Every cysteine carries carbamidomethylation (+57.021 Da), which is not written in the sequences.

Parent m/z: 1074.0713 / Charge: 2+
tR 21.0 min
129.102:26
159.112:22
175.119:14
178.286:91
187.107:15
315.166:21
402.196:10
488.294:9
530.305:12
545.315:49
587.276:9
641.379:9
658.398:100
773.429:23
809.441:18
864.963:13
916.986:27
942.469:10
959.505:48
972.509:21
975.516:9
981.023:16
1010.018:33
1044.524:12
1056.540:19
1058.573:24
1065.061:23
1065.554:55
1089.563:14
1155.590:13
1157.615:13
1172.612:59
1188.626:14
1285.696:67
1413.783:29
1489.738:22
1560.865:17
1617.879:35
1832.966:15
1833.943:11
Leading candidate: SVQSQGFKLNVWDIGGQRK (confident, 99%)
Modified residues: none | Molecular formula: C95H151N29O28 | Precursor mass error: -0.1 ppm | Share of listed intensity explained: 80% | Backbone bonds with an ion: 14 of 18 | Taxon: Mus musculus | Measured neutral mass: 2146.128 Da
Ions assigned:
mz,ion
658.40,y6
1285.70,y11
1172.61,y10
1065.55,p-NH3++
545.32,y5
959.51,y8
1617.88,y14
1413.78,y12
916.99,y16++
129.10,y1-H2O
1058.57,y9
1065.06,p-H2O++
773.43,y7
159.11,a2
1489.74,b13
315.17,b3
972.51,y17-NH3++
809.44,y14++
1560.87,y13
981.02,y17++
1832.97,y16
187.11,b2
1188.63,b11
1089.56,b10
864.96,y15-NH3++
1155.59,y10-NH3
942.47,y8-NH3
402.20,b4
641.38,y6-NH3
587.28,b6
488.29,y4
975.52,b9

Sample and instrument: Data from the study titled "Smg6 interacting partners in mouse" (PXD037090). The analysed material came from Mus musculus. Sample conditions: material: chromatoid body from testis; genotype: Smg6 germ-cell conditional knockout (Ngn3-Cre); extract: DDX4 immunoprecipitation (chromatoid body isolation). Digest: trypsin. Instrument: LTQ Orbitrap Elite (fragmentation by HCD).